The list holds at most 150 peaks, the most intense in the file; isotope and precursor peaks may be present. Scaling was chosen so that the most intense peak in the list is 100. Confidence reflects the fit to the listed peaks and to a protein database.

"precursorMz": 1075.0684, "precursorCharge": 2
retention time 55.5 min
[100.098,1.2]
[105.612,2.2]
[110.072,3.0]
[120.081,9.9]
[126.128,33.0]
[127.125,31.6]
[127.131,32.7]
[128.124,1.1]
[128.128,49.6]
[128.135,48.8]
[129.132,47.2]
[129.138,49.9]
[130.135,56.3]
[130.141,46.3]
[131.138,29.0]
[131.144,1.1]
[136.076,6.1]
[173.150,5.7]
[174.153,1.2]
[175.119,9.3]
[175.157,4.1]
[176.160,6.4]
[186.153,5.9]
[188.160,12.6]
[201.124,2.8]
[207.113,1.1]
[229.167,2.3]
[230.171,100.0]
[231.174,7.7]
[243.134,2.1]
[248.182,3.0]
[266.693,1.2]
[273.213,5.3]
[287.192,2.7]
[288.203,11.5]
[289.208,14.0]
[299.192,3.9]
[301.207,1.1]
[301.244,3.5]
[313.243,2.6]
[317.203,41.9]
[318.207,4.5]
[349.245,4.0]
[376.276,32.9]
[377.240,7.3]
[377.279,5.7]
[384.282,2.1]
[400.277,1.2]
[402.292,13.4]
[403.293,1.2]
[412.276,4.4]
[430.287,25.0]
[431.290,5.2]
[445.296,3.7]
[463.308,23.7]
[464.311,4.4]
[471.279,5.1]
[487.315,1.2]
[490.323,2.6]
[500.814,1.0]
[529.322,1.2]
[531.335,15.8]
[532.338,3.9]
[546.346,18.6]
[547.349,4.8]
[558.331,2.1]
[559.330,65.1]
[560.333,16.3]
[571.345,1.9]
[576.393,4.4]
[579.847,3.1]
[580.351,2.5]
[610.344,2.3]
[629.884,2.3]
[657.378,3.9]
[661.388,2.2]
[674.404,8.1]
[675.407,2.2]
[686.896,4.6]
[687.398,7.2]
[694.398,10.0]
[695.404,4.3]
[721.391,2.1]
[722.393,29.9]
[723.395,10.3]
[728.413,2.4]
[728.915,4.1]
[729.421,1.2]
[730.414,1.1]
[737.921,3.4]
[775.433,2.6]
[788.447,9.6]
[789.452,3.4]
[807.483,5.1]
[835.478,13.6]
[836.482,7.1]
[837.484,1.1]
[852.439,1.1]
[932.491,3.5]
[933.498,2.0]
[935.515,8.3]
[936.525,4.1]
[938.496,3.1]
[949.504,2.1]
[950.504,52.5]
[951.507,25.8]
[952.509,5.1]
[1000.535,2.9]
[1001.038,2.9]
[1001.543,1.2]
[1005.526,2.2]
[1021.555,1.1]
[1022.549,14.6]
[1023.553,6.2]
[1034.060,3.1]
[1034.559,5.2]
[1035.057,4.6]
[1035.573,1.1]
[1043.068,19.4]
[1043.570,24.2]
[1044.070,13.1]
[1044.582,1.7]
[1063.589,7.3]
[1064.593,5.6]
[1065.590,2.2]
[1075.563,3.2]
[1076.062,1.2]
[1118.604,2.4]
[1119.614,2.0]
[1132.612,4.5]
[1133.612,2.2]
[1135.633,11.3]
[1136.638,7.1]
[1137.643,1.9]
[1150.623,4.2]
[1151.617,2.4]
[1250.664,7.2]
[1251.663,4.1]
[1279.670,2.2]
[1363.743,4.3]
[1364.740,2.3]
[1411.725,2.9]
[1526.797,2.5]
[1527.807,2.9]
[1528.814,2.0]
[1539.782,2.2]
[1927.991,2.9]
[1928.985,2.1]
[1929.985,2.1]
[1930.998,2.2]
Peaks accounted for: [(120.081, "immonium F"), (126.128, "tag reporter"), (127.125, "tag reporter"), (127.131, "tag reporter"), (128.124, "tag reporter"), (128.128, "tag reporter"), (128.135, "tag reporter"), (129.132, "tag reporter"), (129.138, "tag reporter"), (130.135, "tag reporter"), (130.141, "tag reporter"), (131.138, "tag reporter"), (131.144, "tag reporter"), (136.076, "immonium Y"), (201.124, "int. LS"), (230.171, "whole tag"), (231.174, "whole tag 13C"), (243.134, "int. LE"), (289.208, "a1"), (317.203, "b1"), (318.207, "b1 13C"), (376.276, "y1"), (377.279, "y1 13C"), (402.292, "a2"), (403.293, "a2 13C"), (412.276, "b2-H2O"), (430.287, "b2"), (431.290, "b2 13C"), (445.296, "y2-H2O"), (463.308, "y2"), (464.311, "y2 13C"), (531.335, "a3"), (532.338, "a3 13C"), (546.346, "y3-CH4SO"), (547.349, "y3-CH4SO 13C"), (559.330, "b3"), (560.333, "b3 13C"), (610.344, "y3"), (674.404, "y4-CH4SO"), (675.407, "y4-CH4SO 13C"), (694.398, "a4"), (695.404, "a4 13C"), (722.393, "b4"), (723.395, "b4 13C"), (788.447, "y5-CH4SO"), (789.452, "y5-CH4SO 13C"), (807.483, "a5"), (835.478, "b5"), (836.482, "b5 13C"), (837.484, "b5 13C2"), (852.439, "y5"), (932.491, "b6-H2O"), (933.498, "b6-H2O 13C"), (935.515, "y6-CH4SO"), (936.525, "y6-CH4SO 13C"), (950.504, "b6"), (951.507, "b6 13C"), (952.509, "b6 13C2"), (1022.549, "y7-CH4SO"), (1023.553, "y7-CH4SO 13C"), (1043.068, "precursor-CH4SO 2+"), (1043.570, "precursor-CH4SO 2+ 13C"), (1044.070, "precursor-CH4SO 2+ 13C2"), (1063.589, "b7"), (1064.593, "b7 13C"), (1065.590, "b7 13C2"), (1132.612, "b8-H2O"), (1133.612, "b8-H2O 13C"), (1135.633, "y8-CH4SO"), (1136.638, "y8-CH4SO 13C"), (1137.643, "y8-CH4SO 13C2"), (1150.623, "b8"), (1151.617, "b8 13C"), (1250.664, "y9-CH4SO"), (1251.663, "y9-CH4SO 13C"), (1279.670, "b9-H2O"), (1363.743, "y10-CH4SO"), (1364.740, "y10-CH4SO 13C"), (1411.725, "b10"), (1526.797, "y11-CH4SO"), (1527.807, "y11-CH4SO 13C"), (1528.814, "y11-CH4SO 13C2"), (1539.782, "b11")]
Proposed sequence: [TMT6plex]-SLEYLDLSFNQM[Oxidation]SK[TMT6plex] - 0.99
Modifications: a TMT 6/10/11-plex tag on the N-terminus, oxidation on M12 and a TMT 6/10/11-plex tag on K14; Elemental formula: C90[13C]8H155N19[15N]2O30S; Backbone bonds with an ion: 13 of 13; Protein match: Lumican (Lum, P51885); Protein positions: 185-198; Measured neutral mass: 2148.122 Da

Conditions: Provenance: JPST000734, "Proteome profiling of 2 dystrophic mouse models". Sample: Mus musculus. Sample details: strain: C57BL/6 background; material: tibialis anterior muscle; health: mixed: healthy and Duchenne muscular dystrophy models; time: 16 weeks of age; multiplexed genotypes: wild type, mdx, mdx52 (3 mice each); fraction: IEF fraction 38. Protein digestion was performed with trypsin. Instrument: Q Exactive; fragmentation: HCD.